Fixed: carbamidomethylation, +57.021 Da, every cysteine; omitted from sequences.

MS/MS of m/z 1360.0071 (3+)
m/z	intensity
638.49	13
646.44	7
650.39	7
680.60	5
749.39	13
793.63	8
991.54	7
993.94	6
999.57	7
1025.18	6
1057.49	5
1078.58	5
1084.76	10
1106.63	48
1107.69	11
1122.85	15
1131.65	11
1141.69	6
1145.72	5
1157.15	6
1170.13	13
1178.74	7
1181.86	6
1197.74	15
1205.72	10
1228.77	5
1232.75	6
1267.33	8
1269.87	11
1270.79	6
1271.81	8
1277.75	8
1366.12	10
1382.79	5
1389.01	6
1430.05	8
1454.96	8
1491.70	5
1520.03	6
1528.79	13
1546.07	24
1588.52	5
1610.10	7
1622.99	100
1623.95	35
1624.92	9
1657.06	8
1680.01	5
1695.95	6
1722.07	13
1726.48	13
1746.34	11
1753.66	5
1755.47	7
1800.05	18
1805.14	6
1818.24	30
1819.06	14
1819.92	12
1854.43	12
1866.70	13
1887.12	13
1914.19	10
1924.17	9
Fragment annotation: y6 at 650.39 | y7 at 749.39 | y10 at 1106.63 | y10 M+1 at 1107.69 | b12 at 1122.85 | b24++ at 1228.77 | y24++ at 1267.33 | y11 or b13 at 1269.87 | b14 at 1382.79 | y13 at 1454.96 | b15 at 1546.07 | y15 at 1622.99 | y15 M+1 at 1623.95 | y16 at 1722.07 | y33++ at 1755.47 | b35-H2O++ at 1800.05 | y34++ at 1805.14 | y35++ at 1854.43 | b36++ at 1866.70 | b37++ at 1924.17
Suggested sequence: GVDVVVGGHSNTFLYTGN(deam)PPSKEVPAGQYPFIVTSDDGR
Assignment confidence: very weak, 30%
Alternatives: GVDVVVGGHSNTFLYTGNPPSKEVPAGQYPFIVTSDDGR at M+1 (very weak, 25%); GVDVVVGGHSN(deam)TFLYTGNPPSKEVPAGQYPFIVTSDDGR (very weak, 20%); another sequence or form (very weak, 25%)

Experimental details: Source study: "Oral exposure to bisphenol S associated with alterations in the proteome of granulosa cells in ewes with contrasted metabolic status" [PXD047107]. Species of origin: Ovis aries. The study examines how chronic oral bisphenol S exposure (0 or 50 µg/kg/day) affects the granulosa cell proteome of ewes on restricted or well-fed diets, in a 2x2 design with 4 pooled biological replicates per group. Granulosa cells lysed in SDS buffer; 50 µg protein run on SDS-PAGE, cut into 4 strips, in-gel reduced, alkylated, trypsin digested, C18 cleaned; nanoLC (C18, 90 min gradient) on LTQ Orbitrap Velos Pro, positive DDA top-20 CID. Recorded for this sample: strain: Ile-de-France; material: granulosa cells from preovulatory follicles; fraction: gel band 1. Protease used: trypsin. The peptides were measured on LTQ Orbitrap Velos. Fragment m/z values are accurate only to about 0.5.